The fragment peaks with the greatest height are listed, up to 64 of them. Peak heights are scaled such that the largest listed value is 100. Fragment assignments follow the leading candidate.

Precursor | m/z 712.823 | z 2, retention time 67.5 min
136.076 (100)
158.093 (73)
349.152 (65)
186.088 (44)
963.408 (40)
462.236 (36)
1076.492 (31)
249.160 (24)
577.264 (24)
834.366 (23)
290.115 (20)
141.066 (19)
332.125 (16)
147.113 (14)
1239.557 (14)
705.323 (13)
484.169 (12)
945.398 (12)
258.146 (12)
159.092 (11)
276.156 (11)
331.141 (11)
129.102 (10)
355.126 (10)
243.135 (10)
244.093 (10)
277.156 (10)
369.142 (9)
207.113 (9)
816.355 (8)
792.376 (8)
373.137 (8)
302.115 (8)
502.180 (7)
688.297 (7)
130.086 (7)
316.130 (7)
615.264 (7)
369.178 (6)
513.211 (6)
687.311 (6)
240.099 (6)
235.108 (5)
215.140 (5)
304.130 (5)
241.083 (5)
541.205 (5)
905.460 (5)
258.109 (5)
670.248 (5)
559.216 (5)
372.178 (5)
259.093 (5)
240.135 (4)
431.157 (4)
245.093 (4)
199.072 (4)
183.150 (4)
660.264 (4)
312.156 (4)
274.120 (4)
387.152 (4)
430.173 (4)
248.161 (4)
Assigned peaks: y1-H2O 129.102, y1-NH3 130.086, immonium Y 136.076, y1 147.113, a2 158.093, immonium W 159.092, b2 186.088, AY-CO internal 207.113, LE-CO internal 215.140, AY internal 235.108, EQ-H2O internal 240.099, EE-H2O internal 241.083, LE internal 243.135, QD internal 244.093, YL-CO internal 249.160, EQ internal 258.109, y2-H2O 258.146, EE internal 259.093, DW-CO internal 274.120, y2 276.156, YL internal 277.156, DW internal 302.115, WE internal 316.130, b3-H2O 331.141, b3-NH3 332.125, b3 349.152, EQD-H2O internal 355.126, EEQ-H2O internal 369.142, LEE internal 372.178, EQD internal 373.137, EEQ internal 387.152, QDW internal 430.173, DWE internal 431.157, b4 462.236, EEQD internal 502.180, EQDW internal 559.216, y4 577.264, y5-H2O 687.311, y5-NH3 688.297, y5 705.323, y6-H2O 816.355, y6 834.366, b8-H2O 945.398, b8 963.408, y8 1076.492, y9 1239.557
Proposed peptide: NAYLEEQDWEK 0.99
Modified residues: none | Share of listed intensity explained: 86% | Backbone bonds with an ion: 9 of 10 | Protein's organism: Fusobacterium nucleatum | Residues the ladder does not order: N1-A2

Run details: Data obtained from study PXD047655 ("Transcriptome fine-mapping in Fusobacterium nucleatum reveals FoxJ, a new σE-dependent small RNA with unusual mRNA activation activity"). Source organism: Fusobacterium nucleatum subsp. nucleatum ATCC 23726. Experimental condition: strain: ATCC 23726; material: cells; genome: NZ_CP028109.1. Digest: trypsin. Instrument: Orbitrap Fusion; fragmentation: HCD.